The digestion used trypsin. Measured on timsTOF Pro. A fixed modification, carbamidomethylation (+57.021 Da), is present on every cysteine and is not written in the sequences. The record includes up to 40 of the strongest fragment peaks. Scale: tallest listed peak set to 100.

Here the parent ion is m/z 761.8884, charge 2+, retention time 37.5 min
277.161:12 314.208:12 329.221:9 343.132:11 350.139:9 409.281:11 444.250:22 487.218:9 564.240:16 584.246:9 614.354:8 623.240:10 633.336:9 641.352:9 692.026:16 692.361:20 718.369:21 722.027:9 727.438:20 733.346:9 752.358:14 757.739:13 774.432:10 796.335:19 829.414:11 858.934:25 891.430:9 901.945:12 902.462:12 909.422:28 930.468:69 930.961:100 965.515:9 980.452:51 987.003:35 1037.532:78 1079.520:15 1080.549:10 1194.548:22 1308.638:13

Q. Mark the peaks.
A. 564.240 is y4+; 796.335 is y6+ +TM; 909.422 is y7+ +L; 980.452 is y8+ +A; 1079.520 is y9+ +V; 1194.548 is y10+ +D; 718.369 is y12++ +KI; 329.221 is b3+ +SKI; 444.250 is b4+ +D; 614.354 is b6+ +VA; 727.438 is b7+ +L

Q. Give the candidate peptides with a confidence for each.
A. SKIDVALTMEQCK
Probability correct: 0.99

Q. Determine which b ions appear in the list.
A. b3, b4, b6 and b7.